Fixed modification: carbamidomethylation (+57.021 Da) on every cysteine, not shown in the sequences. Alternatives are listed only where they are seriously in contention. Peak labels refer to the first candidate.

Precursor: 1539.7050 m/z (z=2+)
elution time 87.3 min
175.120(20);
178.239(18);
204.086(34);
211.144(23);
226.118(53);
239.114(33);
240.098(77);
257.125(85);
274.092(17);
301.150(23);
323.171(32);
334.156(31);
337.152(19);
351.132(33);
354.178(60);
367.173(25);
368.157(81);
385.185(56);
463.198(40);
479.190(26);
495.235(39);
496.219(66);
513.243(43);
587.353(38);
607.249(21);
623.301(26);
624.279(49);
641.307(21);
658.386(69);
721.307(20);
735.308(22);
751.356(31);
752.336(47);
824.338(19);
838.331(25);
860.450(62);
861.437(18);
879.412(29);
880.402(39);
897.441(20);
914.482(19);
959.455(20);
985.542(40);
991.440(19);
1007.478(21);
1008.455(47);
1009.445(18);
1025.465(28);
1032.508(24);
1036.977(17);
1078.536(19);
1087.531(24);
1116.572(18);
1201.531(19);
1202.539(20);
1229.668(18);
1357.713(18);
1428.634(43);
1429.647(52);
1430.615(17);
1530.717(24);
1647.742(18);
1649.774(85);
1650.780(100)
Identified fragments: nothing assigned
Candidate: unassigned

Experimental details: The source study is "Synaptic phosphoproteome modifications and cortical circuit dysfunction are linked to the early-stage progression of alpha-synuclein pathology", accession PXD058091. Source species: Mus musculus. Sample conditions: strain: C57; material: sensorimotor cortex homogenate; treatment: alpha-synuclein preformed fibrils; time: 3 months post-injection; extract: phosphopeptide enrichment (PolyMAC). Enzyme: trypsin. Instrument used: Orbitrap Fusion Lumos. Fragmentation used: HCD.